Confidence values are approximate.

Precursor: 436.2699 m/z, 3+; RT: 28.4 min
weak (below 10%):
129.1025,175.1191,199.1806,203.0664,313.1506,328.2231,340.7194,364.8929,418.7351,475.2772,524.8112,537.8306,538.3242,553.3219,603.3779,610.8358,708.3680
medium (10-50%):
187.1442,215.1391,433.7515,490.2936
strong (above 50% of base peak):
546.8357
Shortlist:
  TILLGEHRLVR [99%]
PTMs: none; Theoretical neutral mass: 1305.7881 Da; Explained intensity: 88%; Precursor neutral mass: 1305.788 Da
Fragment annotation:
546.84  y9++
187.14  a2+
490.29  y8++
433.75  y7++
215.14  b2+
538.32  y9-NH3++
340.72  y5++
603.38  y10++
328.22  b3+
175.12  y1+
537.83  y9-H2O++
364.89  y9+++

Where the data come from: Recorded for this sample: run type: standard. Fragmentation type: HCD. The peptides are synthetic standards.